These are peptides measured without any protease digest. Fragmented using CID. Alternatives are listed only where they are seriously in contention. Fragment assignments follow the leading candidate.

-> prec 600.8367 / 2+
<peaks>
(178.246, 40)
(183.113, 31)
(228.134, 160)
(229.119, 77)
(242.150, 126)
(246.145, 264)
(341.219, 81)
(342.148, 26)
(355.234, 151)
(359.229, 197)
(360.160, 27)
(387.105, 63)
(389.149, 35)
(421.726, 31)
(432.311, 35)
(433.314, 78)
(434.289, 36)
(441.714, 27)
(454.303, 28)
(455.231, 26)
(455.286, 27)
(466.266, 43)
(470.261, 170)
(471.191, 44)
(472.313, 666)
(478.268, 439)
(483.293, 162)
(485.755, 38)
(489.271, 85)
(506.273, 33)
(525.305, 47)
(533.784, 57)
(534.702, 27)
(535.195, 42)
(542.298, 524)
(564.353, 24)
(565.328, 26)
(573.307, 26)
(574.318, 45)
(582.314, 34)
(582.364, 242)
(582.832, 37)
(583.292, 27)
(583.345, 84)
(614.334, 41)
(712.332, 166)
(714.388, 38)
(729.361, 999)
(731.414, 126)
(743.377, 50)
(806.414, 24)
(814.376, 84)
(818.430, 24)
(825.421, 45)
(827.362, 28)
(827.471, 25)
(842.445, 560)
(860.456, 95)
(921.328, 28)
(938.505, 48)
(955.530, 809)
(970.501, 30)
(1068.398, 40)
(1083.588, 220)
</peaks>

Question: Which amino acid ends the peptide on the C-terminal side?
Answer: V, valine.

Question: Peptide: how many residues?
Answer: Its length is 10 residues.

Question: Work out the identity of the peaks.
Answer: 729.361: b(6); 955.530: b(8); 472.313: y(4); 842.445: b(7); 246.145: y(2); 1083.588: b(9); 359.229: y(3); 470.261: b(4); 712.332: b(6)-NH3; 483.293: int QLLQ; 228.134: y(2)-H2O; 355.234: int QLL; 242.150: int LQ; 731.414: y(6); 860.456: y(7); 583.345: y(5)-NH3; 341.219: b(3); 229.119: y(2)-NH3; 938.505: b(8)-NH3; 825.421: b(7)-NH3; 714.388: y(6)-NH3; 389.149: int QEM; 970.501: y(8)-H2O; 454.303: y(4)-H2O; 583.292: b(5)-H2O; 455.286: y(4)-NH3

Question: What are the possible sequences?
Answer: VLQEMQLLQV
Confidence in the match: confident

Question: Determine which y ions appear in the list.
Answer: y2, y3, y4, y6 and y7.